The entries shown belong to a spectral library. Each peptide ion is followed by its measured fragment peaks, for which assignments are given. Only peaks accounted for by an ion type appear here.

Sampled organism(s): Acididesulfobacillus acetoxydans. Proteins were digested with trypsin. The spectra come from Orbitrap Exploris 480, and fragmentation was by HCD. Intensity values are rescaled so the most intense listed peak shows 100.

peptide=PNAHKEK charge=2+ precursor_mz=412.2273
110.072	27	imm(H)
129.103	92	y1-H2O
130.087	25	y1-NH3
147.114	45	y1
184.110	16	a2
212.104	37	b2
258.147	16	y2-H2O
266.164	18	int HK
276.158	15	y2
283.143	15	b3
363.701	15	y6++
403.221	30	prec-H2O++
403.717	41	prec-NH3++
541.312	37	y4
548.299	20	b5
612.351	55	y5
659.328	17	b6-H2O
709.370	19	y6-NH3
726.393	100	y6
Confidence: secure

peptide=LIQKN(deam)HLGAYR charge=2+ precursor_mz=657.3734
101.072	35	imm(Q)
175.120	15	y1
199.182	65	a2
227.177	22	b2
242.151	8	int IQ
257.163	8	int QK
338.183	6	y2
355.235	15	b3
372.190	7	int QKN(deam)
409.222	4	y3
466.243	44	y4
480.259	23	y8++
535.778	100	y9-NH3++
544.289	60	y9++
579.328	29	y5
598.360	15	b5
600.831	49	y10++
648.863	24	prec-NH3++
707.427	5	a6
716.388	86	y6
735.422	8	b6
820.508	4	a7
831.416	92	y7
848.505	9	b7
959.512	80	y8
1070.544	16	y9-NH3
1087.570	71	y9
1139.629	5	b10
Confidence: secure